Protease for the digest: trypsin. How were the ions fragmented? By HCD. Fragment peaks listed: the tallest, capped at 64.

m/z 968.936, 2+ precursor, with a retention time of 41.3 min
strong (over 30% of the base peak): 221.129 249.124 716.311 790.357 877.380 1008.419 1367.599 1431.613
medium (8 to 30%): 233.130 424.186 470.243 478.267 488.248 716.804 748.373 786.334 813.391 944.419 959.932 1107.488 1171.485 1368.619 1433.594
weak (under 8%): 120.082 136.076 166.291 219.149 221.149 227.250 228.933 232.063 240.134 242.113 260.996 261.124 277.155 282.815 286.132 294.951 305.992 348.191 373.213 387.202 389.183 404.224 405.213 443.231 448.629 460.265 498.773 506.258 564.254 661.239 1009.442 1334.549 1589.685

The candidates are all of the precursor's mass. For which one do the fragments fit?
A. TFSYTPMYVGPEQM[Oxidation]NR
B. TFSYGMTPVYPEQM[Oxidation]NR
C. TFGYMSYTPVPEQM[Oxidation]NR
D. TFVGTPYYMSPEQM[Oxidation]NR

Answer: D
Matches among the b and y ions: 3 for A, 3 for B, 3 for C and 13 for D.

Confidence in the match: 99%
Interpreted peaks:
564.254  y4
790.357  y6
877.380  y7
1008.419  y8
1171.485  y9
1334.549  y10
1431.613  y11
716.311  y11(2+)
1589.685  y13
249.124  b2
348.191  b3
405.213  b4
506.258  b5
944.419  y8-CH4SO
1107.488  y9-CH4SO
1367.599  y11-CH4SO
786.334  y13-H2O(2+)
387.202  b4-H2O
488.248  b5-H2O
748.373  b7-H2O
221.129  a2
478.267  a5
959.932  p-H2O(2+)
233.130  int. PY-CO
261.124  int. PY
424.186  int. PYY
120.082  Imm-F
136.076  Imm-Y